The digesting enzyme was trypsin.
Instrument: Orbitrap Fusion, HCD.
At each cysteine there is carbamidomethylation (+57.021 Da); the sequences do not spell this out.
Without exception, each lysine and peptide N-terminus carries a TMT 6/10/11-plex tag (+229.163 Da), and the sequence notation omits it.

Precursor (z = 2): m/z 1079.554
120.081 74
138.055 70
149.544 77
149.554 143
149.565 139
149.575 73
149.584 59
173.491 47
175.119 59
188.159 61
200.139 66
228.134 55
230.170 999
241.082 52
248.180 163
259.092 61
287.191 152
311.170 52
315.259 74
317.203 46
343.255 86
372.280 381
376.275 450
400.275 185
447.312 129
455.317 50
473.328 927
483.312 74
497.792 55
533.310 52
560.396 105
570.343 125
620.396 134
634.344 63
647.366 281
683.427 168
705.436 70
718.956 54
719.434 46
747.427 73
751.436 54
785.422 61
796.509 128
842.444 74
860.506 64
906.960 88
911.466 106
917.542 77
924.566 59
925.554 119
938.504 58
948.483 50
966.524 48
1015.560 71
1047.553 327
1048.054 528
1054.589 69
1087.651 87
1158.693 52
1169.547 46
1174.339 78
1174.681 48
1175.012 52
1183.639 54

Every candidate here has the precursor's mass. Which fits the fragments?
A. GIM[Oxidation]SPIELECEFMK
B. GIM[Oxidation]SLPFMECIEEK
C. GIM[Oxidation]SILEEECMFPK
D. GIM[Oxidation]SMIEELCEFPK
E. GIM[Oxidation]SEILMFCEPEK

C, peptide GIM[Oxidation]SILEEECMFPK. Series b and y, matched ions: 4 for A, 5 for B, 11 for C, 6 for D and 5 for E.

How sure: confident
Assignments: 376.275 = y(1) | 473.328 = y(2) | 620.396 = y(3) | 751.436 = y(4) | 911.466 = y(5) | 1169.547 = y(7) | 287.191 = b(1) | 400.275 = b(2) | 634.344 = b(4) | 747.427 = b(5) | 860.506 = b(6) | 455.317 = y(2)-H2O | 483.312 = b(3)-CH4SO | 570.343 = b(4)-CH4SO | 683.427 = b(5)-CH4SO | 796.509 = b(6)-CH4SO | 925.554 = b(7)-CH4SO | 1054.589 = b(8)-CH4SO | 1183.639 = b(9)-CH4SO | 372.280 = a(2) | 719.434 = a(5) | 1047.553 = prec-CH4SO++ | 120.081 = immonium F | 230.170 = intact tag | 1048.054 = prec-CH4SO++ M+1